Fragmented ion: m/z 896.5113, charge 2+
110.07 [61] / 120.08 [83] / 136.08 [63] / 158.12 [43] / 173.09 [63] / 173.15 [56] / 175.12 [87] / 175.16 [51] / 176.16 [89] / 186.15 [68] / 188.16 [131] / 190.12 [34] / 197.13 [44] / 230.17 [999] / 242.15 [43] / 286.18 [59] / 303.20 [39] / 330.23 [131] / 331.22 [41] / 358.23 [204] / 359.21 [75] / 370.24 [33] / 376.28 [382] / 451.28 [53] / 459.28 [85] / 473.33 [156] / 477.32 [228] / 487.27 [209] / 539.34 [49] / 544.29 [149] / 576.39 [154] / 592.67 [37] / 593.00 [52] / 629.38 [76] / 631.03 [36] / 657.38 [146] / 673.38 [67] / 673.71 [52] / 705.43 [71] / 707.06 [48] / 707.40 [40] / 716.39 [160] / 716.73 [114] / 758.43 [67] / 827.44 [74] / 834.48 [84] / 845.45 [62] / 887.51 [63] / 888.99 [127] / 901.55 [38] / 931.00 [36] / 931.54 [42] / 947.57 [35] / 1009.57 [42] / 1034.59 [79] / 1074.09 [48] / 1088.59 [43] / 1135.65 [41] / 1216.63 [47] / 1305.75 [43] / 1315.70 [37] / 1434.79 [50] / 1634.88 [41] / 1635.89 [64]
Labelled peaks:
376.28  y1
477.32  y2
576.39  y3
705.43  y4
834.48  y5
947.57  y6
1034.59  y7
1135.65  y8
1305.75  y10
1434.79  y11
358.23  b1
487.27  b2
544.29  b3
657.38  b4
758.43  b5
845.45  b6
1216.63  b9
1315.70  b10
827.44  b6-H2O
330.23  a1
459.28  a2
629.38  a4
887.51  prec-H2O²⁺
230.17  cleaved tag
First choice: [TMT6plex]-QEGLTSIEEVTK[TMT6plex] 0.99
Formula: C72[13C]8H136N16[15N]2O27
Monoisotopic mass: 1791.0031 Da
Error: +2.7 ppm
Intensity explained: 58%
Bonds covered: 11 of 11
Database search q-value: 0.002
Neutral mass: 1791.008 Da

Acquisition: Biological source: Mus musculus. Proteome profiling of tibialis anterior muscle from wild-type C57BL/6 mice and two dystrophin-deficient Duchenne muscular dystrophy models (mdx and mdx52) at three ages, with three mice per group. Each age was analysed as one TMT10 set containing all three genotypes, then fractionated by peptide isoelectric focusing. The sample: strain: C57BL/6 background; material: tibialis anterior muscle; health: mixed: healthy and Duchenne muscular dystrophy models; time: 16 weeks of age; multiplexed genotypes: wild type, mdx, mdx52 (3 mice each); fraction: IEF fraction 32. Proteolytic enzyme: trypsin. Instrument and fragmentation method: Q Exactive, HCD.